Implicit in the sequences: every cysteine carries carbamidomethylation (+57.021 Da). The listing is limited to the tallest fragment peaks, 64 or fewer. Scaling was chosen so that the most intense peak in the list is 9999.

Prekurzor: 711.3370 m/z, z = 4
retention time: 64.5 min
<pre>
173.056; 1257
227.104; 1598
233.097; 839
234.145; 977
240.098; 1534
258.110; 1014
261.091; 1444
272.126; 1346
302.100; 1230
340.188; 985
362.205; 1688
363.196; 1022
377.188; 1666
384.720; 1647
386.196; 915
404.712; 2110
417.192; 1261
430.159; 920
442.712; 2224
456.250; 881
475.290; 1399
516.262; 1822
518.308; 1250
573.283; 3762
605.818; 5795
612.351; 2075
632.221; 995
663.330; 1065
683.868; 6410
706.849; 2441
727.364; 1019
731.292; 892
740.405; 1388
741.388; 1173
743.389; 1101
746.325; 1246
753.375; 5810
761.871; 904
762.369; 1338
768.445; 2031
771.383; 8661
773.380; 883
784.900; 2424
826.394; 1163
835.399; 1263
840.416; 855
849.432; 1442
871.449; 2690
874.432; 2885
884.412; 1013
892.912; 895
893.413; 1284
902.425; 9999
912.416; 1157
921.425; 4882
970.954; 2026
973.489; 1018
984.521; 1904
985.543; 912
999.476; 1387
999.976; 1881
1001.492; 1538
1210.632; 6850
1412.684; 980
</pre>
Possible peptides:
1) RMEVGPTMVGDEQSDPELMQHLGASK | near certain
Modified residues: none
Elemental formula: C117H192N34O42S3
Matched intensity: 76%
Protein: GTP cyclohydrolase 1 feedback regulatory protein (GCHFR, P30047)
Location: 11-36
Observed mass: 2841.319 Da
Peak labels: 234.145 -> y2; 362.205 -> y4; 475.290 -> y5; 612.351 -> y6; 740.405 -> y7; 871.449 -> y8; 984.521 -> y9; 1210.632 -> y11; 605.818 -> y11^2+; 663.330 -> y12^2+; 1412.684 -> y13; 706.849 -> y13^2+; 835.399 -> y15^2+; 892.912 -> y16^2+; 921.425 -> y17^2+; 970.954 -> y18^2+; 417.192 -> b3; 516.262 -> b4; 573.283 -> b5; 771.383 -> b7; 386.196 -> b7^2+; 902.425 -> b8; 1001.492 -> b9; 761.871 -> y14-18^2+; 762.369 -> y14-17^2+; 826.394 -> y15-18^2+; 912.416 -> y17-18^2+; 753.375 -> b7-18; 377.188 -> b7-18^2+; 884.412 -> b8-18; 442.712 -> b8-18^2+; 743.389 -> a7; 874.432 -> a8; 173.056 -> int GD; 227.104 -> int PE; 233.097 -> int TM; 240.098 -> int EQ-18; 258.110 -> int EQ; 261.091 -> int ME; 272.126 -> int VGD; 302.100 -> int GDE; 340.188 -> int PEL; 430.159 -> int GDEQ; 893.413 -> y16^2+ isotope

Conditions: Organism: Homo sapiens. Ions fragmented via HCD.